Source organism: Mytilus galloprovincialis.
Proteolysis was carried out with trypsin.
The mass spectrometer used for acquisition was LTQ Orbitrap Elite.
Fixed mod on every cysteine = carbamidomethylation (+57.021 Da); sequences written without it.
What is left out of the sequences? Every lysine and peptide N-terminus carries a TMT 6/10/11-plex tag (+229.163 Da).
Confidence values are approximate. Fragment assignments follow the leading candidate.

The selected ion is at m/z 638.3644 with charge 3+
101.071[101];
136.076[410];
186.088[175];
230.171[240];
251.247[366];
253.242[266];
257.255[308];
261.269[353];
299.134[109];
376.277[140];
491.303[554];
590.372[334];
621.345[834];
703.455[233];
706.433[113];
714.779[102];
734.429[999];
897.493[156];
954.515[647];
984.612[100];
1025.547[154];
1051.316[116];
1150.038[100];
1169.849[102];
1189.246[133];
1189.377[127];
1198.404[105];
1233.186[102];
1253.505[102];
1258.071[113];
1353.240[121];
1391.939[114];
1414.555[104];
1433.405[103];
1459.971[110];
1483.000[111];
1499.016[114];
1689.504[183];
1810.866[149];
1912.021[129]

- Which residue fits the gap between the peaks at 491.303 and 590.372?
  The separation is 99.069, consistent with valine (V) at residue mass 99.068.

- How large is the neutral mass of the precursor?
  1912.071 Da [(m/z − 1.00728) × 3].

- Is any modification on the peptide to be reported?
  Modifications to report: none.

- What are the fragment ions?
  376.277 y1 +K
491.303 y2 +D
590.372 y3 +V
703.455 y4 +L
621.345 b3 +YLD
734.429 b4 +L
897.493 b5 +Y
954.515 b6 +G
1025.547 b7 +A
706.433 a4
186.088 internal GQ
101.071 imm. Q
136.076 imm. Y
230.171 cleaved tag

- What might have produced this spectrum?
  1. YLDLYGAGQLVDK 99%

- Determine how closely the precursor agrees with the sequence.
  The error is +0.1 ppm, given a calculated m/z of 638.3643.

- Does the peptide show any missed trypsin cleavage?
  No missed cleavages.

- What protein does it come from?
  Trifunctional enzyme subunit alpha, mitochondrial (MGAL_10B033388, A0A8B6CMG1), residues 720 to 732.